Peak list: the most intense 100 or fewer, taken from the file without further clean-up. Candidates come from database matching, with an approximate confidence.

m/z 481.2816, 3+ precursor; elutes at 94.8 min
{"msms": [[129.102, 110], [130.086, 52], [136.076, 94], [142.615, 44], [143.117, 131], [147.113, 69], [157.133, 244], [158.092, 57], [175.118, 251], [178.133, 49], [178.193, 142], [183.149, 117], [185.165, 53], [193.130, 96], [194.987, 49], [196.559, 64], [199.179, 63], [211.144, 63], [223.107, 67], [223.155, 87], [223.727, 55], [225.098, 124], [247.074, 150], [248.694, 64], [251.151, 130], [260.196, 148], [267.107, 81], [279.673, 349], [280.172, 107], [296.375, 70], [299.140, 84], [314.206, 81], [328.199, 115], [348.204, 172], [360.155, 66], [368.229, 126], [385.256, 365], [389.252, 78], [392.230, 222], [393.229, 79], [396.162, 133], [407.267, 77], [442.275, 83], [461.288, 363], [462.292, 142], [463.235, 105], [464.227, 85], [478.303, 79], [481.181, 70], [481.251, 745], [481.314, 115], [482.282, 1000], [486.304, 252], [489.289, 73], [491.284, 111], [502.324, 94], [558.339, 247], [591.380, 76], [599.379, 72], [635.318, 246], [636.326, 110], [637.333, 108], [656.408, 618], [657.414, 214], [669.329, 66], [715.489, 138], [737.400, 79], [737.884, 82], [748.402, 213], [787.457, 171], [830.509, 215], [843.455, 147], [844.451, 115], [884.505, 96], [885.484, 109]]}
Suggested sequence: PIHLPPMGLTPLR (0.99)
Mods: none
Elemental formula: C67H112N18O15S
Calculated monoisotopic mass: 1440.8275 Da
Precursor mass error: -3.2 ppm
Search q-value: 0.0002
From protein: LYR motif-containing protein 1 (LYRM1, O43325)
Organism: Homo sapiens
Precursor neutral mass: 1440.823 Da
Residues the ladder does not order: P1-I2, P11-L12
Ions assigned:
158.092 → y1-NH3
175.118 → y1
183.149 → a2
193.130 → y3²⁺
211.144 → b2
223.155 → internal IH-CO
251.151 → internal IH
279.673 → b5²⁺
280.172 → b5²⁺ 13C
328.199 → b6²⁺
348.204 → b3
368.229 → y3-NH3
385.256 → y3
461.288 → b4
462.292 → b4 13C
486.304 → y4
491.284 → y9²⁺
558.339 → b5
656.408 → y6
657.414 → y6 13C
787.457 → y7
843.455 → b8
844.451 → b8 13C
884.505 → y8

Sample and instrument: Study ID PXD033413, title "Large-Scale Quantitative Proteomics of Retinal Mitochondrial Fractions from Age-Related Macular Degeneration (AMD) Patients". The specimen is from Homo sapiens. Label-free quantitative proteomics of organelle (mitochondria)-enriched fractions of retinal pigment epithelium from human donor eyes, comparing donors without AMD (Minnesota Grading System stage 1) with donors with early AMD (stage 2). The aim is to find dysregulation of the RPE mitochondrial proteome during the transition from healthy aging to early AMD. The sample: material: retinal pigment epithelium, organelle-enriched fraction; clinical group: early AMD (Minnesota Grading System stage 2). The proteins were cleaved with trypsin. The spectra were recorded on Orbitrap Fusion Lumos.